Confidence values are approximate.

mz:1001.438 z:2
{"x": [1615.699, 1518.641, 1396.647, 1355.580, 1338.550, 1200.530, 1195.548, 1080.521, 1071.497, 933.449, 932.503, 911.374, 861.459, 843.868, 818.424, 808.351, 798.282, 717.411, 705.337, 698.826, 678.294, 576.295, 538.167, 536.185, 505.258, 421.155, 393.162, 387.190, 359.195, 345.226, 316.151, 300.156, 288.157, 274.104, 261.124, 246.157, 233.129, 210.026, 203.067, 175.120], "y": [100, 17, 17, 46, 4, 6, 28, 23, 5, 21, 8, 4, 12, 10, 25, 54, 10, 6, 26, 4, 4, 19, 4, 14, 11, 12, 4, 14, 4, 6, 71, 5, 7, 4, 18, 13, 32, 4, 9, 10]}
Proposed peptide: SDLAPYC[Carbamidomethyl]DFDIEAC[Carbamidomethyl]VAR
Match probability: 99%
Molecular formula: C85H128N22O30S2
Share of listed intensity explained: 89%
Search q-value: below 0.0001
Precursor neutral mass: 2000.861 Da
Order taken from the database: S1-D2
Matched peaks: 175.120 [y1]; 203.067 [b2]; 233.129 [internal PY-CO]; 246.157 [y2]; 261.124 [internal PY]; 288.157 [a3]; 300.156 [internal DLA]; 316.151 [b3]; 345.226 [y3]; 359.195 [a4]; 387.190 [b4]; 421.155 [internal PYC[Carbamidomethyl]]; 505.258 [y4]; 536.185 [internal PYC[Carbamidomethyl]D]; 538.167 [internal C[Carbamidomethyl]DFD]; 576.295 [y5]; 678.294 [y11++]; 705.337 [y6]; 798.282 [internal PYC[Carbamidomethyl]DFD]; 808.351 [y13++]; 818.424 [y7]; 843.868 [y14++]; 933.449 [y8]; 1080.521 [y9]; 1195.548 [y10]; 1338.550 [y11-NH3]; 1355.580 [y11]; 1518.641 [y12]; 1615.699 [y13]

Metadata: Digestion protease: trypsin. The spectra were recorded on Q Exactive.